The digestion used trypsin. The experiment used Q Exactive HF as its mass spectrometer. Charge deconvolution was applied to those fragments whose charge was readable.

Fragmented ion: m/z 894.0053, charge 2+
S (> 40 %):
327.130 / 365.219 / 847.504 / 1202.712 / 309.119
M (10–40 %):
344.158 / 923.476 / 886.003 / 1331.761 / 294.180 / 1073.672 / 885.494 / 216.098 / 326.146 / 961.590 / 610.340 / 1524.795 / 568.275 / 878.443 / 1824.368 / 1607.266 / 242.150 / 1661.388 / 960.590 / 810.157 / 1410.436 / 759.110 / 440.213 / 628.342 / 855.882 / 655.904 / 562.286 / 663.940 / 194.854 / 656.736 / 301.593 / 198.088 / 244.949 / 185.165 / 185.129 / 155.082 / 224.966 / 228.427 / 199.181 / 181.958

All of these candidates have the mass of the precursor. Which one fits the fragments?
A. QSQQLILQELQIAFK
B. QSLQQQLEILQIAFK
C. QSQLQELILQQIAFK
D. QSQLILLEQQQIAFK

Answer: C
b and y ions matched to peaks: 5 for A, 5 for B, 8 for C and 4 for D.

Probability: 0.99
Labelled peaks:
- 185.129: internal IA
- 198.088: b2-18
- 216.098: b2
- 242.150: internal QL
- 294.180: y2
- 326.146: b3-18
- 327.130: b3-17
- 344.158: b3
- 365.219: y3
- 440.213: b4-17
- 568.275: b5-17
- 847.504: y7
- 885.494: p-17^2
- 886.003: p-17^2 iso1
- 923.476: b8-17
- 960.590: y8
- 1073.672: y9
- 1202.712: y10